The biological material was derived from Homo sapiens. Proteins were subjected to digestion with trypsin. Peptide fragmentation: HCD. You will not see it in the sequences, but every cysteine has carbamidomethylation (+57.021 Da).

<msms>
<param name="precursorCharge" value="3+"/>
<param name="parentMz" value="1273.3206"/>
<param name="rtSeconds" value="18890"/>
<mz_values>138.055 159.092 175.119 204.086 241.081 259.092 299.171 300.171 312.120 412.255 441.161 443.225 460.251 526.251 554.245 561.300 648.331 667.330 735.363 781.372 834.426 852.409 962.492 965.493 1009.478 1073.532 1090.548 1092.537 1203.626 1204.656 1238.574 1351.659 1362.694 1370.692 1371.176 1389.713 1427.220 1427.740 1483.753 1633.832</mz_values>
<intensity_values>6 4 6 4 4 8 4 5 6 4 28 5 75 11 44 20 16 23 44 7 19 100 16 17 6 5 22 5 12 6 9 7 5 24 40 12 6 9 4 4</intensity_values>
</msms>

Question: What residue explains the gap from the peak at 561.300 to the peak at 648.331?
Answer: Between the peaks lies a gap of 87.031, matching serine (S), for which the residue mass is 87.032.

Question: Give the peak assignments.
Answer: 159.092 = immonium W; 175.119 = y(1); 241.081 = int(EE-H2O); 259.092 = int(EE); 299.171 = int(LNA); 300.171 = int(LW); 312.120 = b(3); 412.255 = int(ILNA); 441.161 = b(4); 443.225 = y(4)-NH3; 460.251 = y(4); 526.251 = a(5); 554.245 = b(5); 561.300 = y(5); 648.331 = y(6); 667.330 = b(6); 735.363 = y(7); 781.372 = b(7); 834.426 = y(8); 852.409 = b(8); 962.492 = y(9); 965.493 = b(9); 1090.548 = y(10); 1203.626 = y(11); 1370.692 = y(23)^2+; 1389.713 = y(12); 1427.220 = y(24)^2+

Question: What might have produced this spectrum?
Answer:
1. [-17.0265]-QAEEILNAILPPREWVEDTQLWIQQVSSTPSTR: 99%